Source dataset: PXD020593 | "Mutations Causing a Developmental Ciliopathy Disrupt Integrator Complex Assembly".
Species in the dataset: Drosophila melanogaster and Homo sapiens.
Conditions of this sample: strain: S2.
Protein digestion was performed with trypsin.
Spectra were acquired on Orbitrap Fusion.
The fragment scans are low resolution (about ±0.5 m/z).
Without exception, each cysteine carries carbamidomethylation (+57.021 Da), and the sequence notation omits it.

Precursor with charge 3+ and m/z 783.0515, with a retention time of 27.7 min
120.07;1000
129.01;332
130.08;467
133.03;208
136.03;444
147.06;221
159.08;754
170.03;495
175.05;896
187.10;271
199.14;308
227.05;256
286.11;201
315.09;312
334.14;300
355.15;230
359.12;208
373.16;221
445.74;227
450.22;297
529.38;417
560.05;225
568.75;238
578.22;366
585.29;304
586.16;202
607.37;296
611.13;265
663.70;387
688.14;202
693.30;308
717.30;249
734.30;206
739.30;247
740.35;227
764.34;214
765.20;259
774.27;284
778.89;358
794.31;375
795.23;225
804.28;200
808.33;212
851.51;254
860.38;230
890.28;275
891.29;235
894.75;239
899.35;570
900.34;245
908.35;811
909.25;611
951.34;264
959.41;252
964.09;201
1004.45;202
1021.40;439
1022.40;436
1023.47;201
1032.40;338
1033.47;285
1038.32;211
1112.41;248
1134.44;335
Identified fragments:
* 120.07 = immonium F
* 159.08 = immonium W
* 175.05 = y1
* 286.11 = y2-NH3
* 450.22 = y3
* 578.22 = y4
* 607.37 = b10(2+)
* 611.13 = b6
* 663.70 = b11(2+)
* 693.30 = y5
* 739.30 = b7
* 794.31 = y6
* 795.23 = y6 iso1
* 899.35 = b8
* 900.34 = b8 iso1
* 908.35 = y7
* 1004.45 = y8-NH3
* 1021.40 = y8
* 1134.44 = y9
Peptide: AFLHAAQCWQLLNTDQFQR (near certain)
Modifications: only the fixed ones | Calculated monoisotopic mass: 2346.1328 Da | Precursor error: -0.0 ppm | Matched intensity: 40% | Backbone bonds with an ion: 11 of 18 | Organism: Drosophila melanogaster | Observed mass: 2346.133 Da